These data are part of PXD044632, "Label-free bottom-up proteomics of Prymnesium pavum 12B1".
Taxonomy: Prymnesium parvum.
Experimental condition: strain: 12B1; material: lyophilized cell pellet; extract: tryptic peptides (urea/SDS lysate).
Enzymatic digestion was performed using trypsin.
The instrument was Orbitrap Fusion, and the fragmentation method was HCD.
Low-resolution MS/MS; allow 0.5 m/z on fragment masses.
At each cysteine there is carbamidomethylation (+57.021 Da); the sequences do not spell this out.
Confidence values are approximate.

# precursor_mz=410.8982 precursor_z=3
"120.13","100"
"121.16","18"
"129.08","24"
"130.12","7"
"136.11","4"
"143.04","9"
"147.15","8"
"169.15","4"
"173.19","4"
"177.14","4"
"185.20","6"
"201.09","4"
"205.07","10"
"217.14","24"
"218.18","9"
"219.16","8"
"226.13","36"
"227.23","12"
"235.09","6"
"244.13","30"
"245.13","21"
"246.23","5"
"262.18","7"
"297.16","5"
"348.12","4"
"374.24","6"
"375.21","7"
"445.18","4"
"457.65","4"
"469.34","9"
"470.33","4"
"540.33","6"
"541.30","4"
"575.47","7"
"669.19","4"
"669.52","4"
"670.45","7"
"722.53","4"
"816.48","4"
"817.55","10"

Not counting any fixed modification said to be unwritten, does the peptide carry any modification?
No modifications to list.

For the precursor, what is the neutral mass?
A neutral mass of 1229.673 Da follows from (m/z − 1.00728) × 3.

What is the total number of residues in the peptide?
Length: 11 residues.

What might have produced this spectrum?
FGIPFEAPKPK
Reliability: 99%

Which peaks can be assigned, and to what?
{"147.15": "y1 +K", "244.13": "y2 +P", "469.34": "y4 +PK", "540.33": "y5 +A", "669.52": "y6 +E", "816.48": "y7 +F", "205.07": "b2 +FG", "129.08": "y1-18", "226.13": "y2-18", "177.14": "a2", "120.13": "immonium F", "470.33": "y4 isotope"}